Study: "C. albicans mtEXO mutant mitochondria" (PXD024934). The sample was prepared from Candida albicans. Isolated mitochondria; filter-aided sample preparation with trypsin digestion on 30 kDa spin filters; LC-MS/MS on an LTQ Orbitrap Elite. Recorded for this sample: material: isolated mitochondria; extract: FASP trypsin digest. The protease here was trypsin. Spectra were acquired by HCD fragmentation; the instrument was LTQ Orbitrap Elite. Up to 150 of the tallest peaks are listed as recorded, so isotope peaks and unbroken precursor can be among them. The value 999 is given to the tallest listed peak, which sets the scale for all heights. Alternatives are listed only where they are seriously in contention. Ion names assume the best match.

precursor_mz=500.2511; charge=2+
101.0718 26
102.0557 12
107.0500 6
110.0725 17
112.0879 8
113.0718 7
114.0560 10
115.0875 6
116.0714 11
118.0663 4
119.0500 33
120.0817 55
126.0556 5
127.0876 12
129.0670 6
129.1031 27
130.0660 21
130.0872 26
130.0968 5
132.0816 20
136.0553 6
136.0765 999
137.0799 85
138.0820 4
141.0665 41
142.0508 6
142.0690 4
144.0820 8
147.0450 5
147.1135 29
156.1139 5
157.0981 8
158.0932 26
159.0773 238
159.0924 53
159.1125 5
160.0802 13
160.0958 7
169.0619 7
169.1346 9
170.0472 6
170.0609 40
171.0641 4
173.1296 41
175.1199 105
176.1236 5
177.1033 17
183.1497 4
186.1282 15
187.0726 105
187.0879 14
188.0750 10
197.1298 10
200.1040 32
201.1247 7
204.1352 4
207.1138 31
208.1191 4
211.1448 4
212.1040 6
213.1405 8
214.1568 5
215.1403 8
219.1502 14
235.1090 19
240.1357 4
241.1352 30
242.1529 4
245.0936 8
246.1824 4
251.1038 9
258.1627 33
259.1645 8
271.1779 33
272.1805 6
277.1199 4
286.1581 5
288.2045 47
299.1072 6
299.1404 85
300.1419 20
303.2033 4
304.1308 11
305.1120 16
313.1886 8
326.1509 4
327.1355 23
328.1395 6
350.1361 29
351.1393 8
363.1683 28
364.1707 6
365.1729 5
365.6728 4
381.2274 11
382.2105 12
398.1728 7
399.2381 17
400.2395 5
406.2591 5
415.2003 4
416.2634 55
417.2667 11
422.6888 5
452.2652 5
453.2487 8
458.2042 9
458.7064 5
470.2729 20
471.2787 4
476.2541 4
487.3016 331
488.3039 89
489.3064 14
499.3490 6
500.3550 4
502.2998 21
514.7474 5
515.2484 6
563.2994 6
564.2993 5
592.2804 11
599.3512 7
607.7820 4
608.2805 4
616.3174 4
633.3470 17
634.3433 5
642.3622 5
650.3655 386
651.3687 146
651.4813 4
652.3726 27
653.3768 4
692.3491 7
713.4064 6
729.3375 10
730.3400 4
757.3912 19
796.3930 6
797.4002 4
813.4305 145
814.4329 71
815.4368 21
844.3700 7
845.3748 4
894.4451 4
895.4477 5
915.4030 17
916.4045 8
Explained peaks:
- y1 +R, 175.1199
- y2 +L, 288.2045
- y3 +Q, 416.2634
- y4 +A, 487.3016
- y5 +Y, 650.3655
- y6 +Y, 813.4305
- b2 +DA, 187.0726
- b3 +Y, 350.1361
- y1-NH3, 158.0932
- y2-NH3, 271.1779
- y3-NH3, 399.2381
- y4-NH3, 470.2729
- b2-H2O, 169.0619
- a2, 159.0773
- internal AQ, 200.1040
- internal AY-CO, 207.1138
- internal QL-CO, 214.1568
- internal AY, 235.1090
- internal QL, 242.1529
- internal YY-CO, 299.1404
- internal AQL, 313.1886
- internal YY, 327.1355
- internal YAQ, 363.1683
- internal AYY, 398.1728
- internal YAQL, 476.2541
- imm(Q), 101.0718
- imm(R-NH3), 112.0879
- imm(Y), 136.0765
- imm(Y) iso1, 137.0799
- imm(Y) iso2, 138.0820
- a2 iso1, 160.0802
- y1 iso1, 176.1236
- b2 iso1, 188.0750
- internal AY-CO iso1, 208.1191
- y2-NH3 iso1, 272.1805
- internal YY-CO iso1, 300.1419
- internal YY iso1, 328.1395
- b3 iso1, 351.1393
- internal YAQ iso1, 364.1707
- y3-NH3 iso1, 400.2395
- y3 iso1, 417.2667
- y4-NH3 iso1, 471.2787
- y4 iso1, 488.3039
- y4 iso2, 489.3064
- y5 iso1, 651.3687
- y5 iso2, 652.3726
- y5 iso3, 653.3768
- y6 iso1, 814.4329
- y6 iso2, 815.4368
Peptide: DAYYAQLR
Confidence in the match: 0.99
Modified residues: none
Chemical formula: C45H66N12O14
Theoretical neutral mass: 998.4821 Da
Precursor mass error: +5.5 ppm
Intensity explained: 75%
Bond coverage: 6 of 7
Protein match: Cytochrome c oxidase subunit 9, mitochondrial (COX9, A0A1D8PHI5)
Residues: 45-52
Taxon: Candida albicans